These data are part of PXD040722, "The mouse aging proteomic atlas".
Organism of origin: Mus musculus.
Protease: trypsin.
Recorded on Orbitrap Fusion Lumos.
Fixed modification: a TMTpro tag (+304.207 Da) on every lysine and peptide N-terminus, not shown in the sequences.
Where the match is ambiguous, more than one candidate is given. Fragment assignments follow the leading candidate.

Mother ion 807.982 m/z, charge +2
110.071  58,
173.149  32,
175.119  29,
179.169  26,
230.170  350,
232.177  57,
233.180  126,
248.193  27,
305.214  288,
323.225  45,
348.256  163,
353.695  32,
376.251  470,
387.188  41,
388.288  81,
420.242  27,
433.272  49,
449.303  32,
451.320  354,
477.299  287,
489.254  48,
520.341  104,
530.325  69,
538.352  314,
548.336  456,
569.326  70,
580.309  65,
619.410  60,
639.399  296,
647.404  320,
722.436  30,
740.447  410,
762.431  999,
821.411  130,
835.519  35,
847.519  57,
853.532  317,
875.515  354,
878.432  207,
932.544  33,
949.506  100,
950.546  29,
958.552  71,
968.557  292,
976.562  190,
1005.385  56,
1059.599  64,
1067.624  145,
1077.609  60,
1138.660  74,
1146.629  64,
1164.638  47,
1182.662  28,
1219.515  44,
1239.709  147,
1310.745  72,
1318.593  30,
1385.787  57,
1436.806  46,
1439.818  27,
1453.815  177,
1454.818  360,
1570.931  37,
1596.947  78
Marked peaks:
- 305.21: whole tag
- 348.26: a1
- 376.25: b1
- 387.19: int(TAVD)
- 449.30: a2
- 451.32: y1
- 477.30: b2
- 520.34: a3
- 530.33: b3-H2O
- 538.35: y2
- 548.34: b3
- 619.41: a4
- 639.40: y3
- 647.40: b4
- 722.44: y4-H2O
- 740.45: y4
- 762.43: b5
- 835.52: y5-H2O
- 847.52: a6
- 853.53: y5
- 875.52: b6
- 950.55: y6-H2O
- 958.55: b7-H2O
- 968.56: y6
- 976.56: b7
- 1059.60: b8-H2O
- 1067.62: y7
- 1077.61: b8
- 1138.66: y8
- 1146.63: b9-H2O
- 1164.64: b9
- 1239.71: y9
Call: ATAVDITTSK
Certainty: 0.99
Mods: only the fixed ones | Calculated monoisotopic mass: 1613.9485 Da | Explained intensity: 72% | Protein: Heat shock 70 kDa protein 12A (Hspa12a, Q8K0U4) | Position in protein: 655-664 | Order taken from the database: none